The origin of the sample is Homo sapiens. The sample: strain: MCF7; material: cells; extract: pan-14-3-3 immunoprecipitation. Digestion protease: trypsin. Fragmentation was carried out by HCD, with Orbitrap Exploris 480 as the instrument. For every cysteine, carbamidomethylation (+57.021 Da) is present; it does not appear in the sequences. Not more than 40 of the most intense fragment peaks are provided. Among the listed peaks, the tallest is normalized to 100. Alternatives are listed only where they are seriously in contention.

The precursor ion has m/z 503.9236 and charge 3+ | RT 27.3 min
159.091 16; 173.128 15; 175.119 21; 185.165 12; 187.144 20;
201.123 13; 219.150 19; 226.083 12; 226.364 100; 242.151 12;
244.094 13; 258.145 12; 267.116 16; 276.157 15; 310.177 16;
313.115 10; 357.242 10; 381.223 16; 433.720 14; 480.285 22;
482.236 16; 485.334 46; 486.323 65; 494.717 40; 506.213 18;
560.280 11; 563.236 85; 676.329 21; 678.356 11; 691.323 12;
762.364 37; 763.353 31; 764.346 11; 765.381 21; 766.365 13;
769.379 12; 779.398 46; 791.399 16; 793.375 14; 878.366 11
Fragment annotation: 175.119 -> y1 +R; 560.280 -> y5; 691.323 -> y6 +M; 276.157 -> b2-H2O
Match: RHDPLTVMDGVNR - 90%
Formula: C62H104N22O20S
Mass error: -1.9 ppm
Share of listed intensity explained: 7%
From protein: E3 ubiquitin-protein ligase HERC2 (HERC2, O95714)
Protein positions: 3651-3663
Species: Homo sapiens
Residues whose order the peaks leave open: R1-V7, D9-N12